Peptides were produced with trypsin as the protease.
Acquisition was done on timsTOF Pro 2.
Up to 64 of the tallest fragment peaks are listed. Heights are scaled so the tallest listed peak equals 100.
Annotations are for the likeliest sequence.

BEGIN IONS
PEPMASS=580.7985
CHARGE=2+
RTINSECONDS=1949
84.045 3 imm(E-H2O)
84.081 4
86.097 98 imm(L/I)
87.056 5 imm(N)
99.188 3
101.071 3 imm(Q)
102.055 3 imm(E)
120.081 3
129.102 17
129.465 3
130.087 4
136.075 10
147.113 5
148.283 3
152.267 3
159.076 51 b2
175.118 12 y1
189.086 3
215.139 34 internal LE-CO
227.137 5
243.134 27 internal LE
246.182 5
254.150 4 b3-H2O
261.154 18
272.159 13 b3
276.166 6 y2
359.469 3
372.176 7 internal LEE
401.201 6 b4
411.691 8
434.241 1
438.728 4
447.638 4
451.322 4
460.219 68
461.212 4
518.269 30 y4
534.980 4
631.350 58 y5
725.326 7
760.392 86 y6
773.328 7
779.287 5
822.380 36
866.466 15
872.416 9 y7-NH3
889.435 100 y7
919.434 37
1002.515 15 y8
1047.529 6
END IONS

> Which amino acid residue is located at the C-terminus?
That is arginine (R).

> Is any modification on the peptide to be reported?
No modification to report.

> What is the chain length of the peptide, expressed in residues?
Length: 10 residues.

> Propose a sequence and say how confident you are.
SALEELNQTR, probability 99%

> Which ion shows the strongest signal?
That's y7 at m/z 889.435, in other words the last 7 residues (EELNQTR), charge 1+.

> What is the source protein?
Chromosome undetermined scaffold_66, whole genome shotgun sequence (PTIWI09, Q3SE53), residues 181 to 190 (not unique: other genes encoding it, 1).